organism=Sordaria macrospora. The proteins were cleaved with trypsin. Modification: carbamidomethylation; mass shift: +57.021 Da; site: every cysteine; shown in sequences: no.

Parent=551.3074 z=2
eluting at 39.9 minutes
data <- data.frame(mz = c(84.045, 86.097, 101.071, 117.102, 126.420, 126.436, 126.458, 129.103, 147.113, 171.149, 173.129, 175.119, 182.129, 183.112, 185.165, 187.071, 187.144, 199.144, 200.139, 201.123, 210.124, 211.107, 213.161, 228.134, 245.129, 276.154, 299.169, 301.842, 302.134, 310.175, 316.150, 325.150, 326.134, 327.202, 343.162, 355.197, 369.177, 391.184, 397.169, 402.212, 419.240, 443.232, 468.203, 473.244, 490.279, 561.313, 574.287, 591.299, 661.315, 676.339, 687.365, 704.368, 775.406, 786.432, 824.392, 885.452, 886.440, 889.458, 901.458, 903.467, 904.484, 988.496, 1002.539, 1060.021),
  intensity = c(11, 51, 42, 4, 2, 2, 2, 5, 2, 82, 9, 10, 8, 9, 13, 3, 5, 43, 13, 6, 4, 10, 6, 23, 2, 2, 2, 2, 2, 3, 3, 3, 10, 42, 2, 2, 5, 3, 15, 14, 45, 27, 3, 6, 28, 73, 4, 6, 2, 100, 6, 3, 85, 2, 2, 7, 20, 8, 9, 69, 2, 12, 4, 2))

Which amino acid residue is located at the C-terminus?
R, arginine.

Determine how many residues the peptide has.
Length: 10 residues.

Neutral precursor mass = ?
First m/z − 1.00728, then × 2: 1100.600 Da.

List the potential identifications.
VVQVDAAPFR (99%)

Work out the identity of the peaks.
84.045 Q-NH3 immonium, 101.071 Q immonium, 171.149 a2, 175.119 y1, 187.071 internal DA, 199.144 b2, 200.139 internal VQ-CO, 228.134 internal VQ, 245.129 internal PF, 310.175 b3-NH3, 327.202 b3, 343.162 internal QVD, 402.212 y3-NH3, 419.240 y3, 443.232 y8-H2O++, 490.279 y4, 561.313 y5, 676.339 y6, 775.406 y7, 885.452 y8-H2O, 886.440 y8-NH3, 903.467 y8, 1002.539 y9